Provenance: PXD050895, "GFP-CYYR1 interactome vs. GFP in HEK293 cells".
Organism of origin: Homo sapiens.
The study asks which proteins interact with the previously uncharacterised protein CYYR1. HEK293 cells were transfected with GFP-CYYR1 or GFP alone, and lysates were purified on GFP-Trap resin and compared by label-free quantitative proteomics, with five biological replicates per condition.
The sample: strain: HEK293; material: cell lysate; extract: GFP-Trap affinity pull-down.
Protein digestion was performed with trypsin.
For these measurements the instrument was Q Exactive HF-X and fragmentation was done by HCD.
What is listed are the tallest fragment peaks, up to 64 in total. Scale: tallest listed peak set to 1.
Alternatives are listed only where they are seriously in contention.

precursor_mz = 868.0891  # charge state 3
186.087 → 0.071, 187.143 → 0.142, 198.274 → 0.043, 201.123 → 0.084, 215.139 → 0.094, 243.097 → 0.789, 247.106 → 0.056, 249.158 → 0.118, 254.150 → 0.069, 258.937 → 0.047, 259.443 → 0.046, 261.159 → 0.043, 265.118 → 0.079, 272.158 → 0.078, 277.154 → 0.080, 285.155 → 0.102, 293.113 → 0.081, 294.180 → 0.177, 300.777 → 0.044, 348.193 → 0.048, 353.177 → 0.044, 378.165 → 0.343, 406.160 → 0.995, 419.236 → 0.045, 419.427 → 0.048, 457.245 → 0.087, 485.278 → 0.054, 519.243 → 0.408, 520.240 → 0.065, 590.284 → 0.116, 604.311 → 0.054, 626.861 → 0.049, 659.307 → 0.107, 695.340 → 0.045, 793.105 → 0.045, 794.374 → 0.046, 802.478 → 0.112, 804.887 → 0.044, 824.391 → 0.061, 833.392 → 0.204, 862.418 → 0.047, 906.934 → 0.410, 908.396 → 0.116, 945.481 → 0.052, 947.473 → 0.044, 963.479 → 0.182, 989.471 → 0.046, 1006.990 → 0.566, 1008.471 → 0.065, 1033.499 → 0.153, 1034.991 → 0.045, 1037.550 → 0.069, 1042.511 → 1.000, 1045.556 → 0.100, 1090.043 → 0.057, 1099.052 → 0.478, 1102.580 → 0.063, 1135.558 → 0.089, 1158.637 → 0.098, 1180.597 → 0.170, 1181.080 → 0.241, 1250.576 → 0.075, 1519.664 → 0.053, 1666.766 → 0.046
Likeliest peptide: (ac)-AEYLASIFGTEKDKVNCSFYFK (0.99)
Modifications: acetylation on the N-terminus
Theoretical neutral mass: 2601.2461 Da
Error: -0.3 ppm
Matched intensity: 75%
Backbone bonds with an ion: 14 of 21
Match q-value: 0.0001
Measured neutral mass: 2601.245 Da
Peak annotations:
- int. SI, 201.123
- b2, 243.097
- int. LAS-H2O, 254.150
- int. IF, 261.159
- int. EY-CO, 265.118
- int. LAS, 272.158
- y2-NH3, 277.154
- int. EY, 293.113
- y2, 294.180
- int. YLA, 348.193
- a3, 378.165
- b3, 406.160
- y3, 457.245
- b4, 519.243
- b5, 590.284
- y4, 604.311
- b6-H2O, 659.307
- y13++, 804.887
- y14-H2O++, 824.391
- y14++, 833.392
- prec-NH3+++, 862.418
- y15++, 906.934
- y7, 908.396
- y16++, 963.479
- y17++, 1006.990
- y18-H2O++, 1033.499
- y18++, 1042.511
- y19-H2O++, 1090.043
- y19++, 1099.052
- y9, 1135.558
- y10, 1250.576